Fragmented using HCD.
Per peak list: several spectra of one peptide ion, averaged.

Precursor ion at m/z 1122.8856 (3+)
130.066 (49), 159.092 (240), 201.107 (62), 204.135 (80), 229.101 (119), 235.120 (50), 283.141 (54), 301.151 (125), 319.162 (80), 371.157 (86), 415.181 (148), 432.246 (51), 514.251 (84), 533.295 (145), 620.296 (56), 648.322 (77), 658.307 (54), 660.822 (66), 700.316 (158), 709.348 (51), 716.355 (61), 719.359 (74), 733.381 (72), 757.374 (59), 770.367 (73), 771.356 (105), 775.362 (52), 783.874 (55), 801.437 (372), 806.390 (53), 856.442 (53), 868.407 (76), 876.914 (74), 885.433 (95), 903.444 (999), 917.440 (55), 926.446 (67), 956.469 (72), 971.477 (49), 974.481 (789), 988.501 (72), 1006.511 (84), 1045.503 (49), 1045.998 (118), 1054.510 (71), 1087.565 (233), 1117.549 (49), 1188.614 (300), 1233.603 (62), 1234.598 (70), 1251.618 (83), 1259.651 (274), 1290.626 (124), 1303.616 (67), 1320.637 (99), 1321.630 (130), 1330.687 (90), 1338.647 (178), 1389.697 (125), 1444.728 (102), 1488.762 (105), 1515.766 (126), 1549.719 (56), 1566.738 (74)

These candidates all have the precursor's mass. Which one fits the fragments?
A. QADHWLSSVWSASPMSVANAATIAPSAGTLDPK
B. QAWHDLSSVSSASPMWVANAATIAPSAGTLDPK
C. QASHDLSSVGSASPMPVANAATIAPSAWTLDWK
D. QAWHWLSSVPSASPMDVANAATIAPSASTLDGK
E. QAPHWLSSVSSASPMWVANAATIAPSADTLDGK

E - QAPHWLSSVSSASPMWVANAATIAPSADTLDGK. A count of matched b and y ions gives 2 for A, 2 for B, 2 for C, 7 for D and 25 for E.

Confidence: high, 99%
Peak labels: 159.092 Imm-W, 201.107 int(PM-28), 204.135 y2, 229.101 int(PM), 235.120 int(PH), 301.151 y3-18, 319.162 y3, 371.157 int(PSAD), 415.181 int(PMW), 432.246 y4, 514.251 int(PMWV), 533.295 y5, 620.296 b5, 648.322 y6, 660.822 b13-18^2, 709.348 b14-18^2, 716.355 b6-17, 719.359 y7, 733.381 b6, 775.362 b15-17^2, 783.874 b15^2, 806.390 y8, 868.407 b16-17^2, 876.914 b16^2, 885.433 y9-18, 903.444 y9, 917.440 b17-18^2, 926.446 b17^2, 956.469 y10-18, 974.481 y10, 988.501 b9-18, 1006.511 b9, 1045.503 b20-18^2, 1045.998 b20-17^2, 1054.510 b20^2, 1087.565 y11, 1188.614 y12, 1233.603 b12-18, 1234.598 b12-17, 1251.618 b12, 1259.651 y13, 1320.637 b13-18, 1321.630 b13-17, 1330.687 y14, 1338.647 b13, 1444.728 y15, 1515.766 y16, 1549.719 b15-17, 1566.738 b15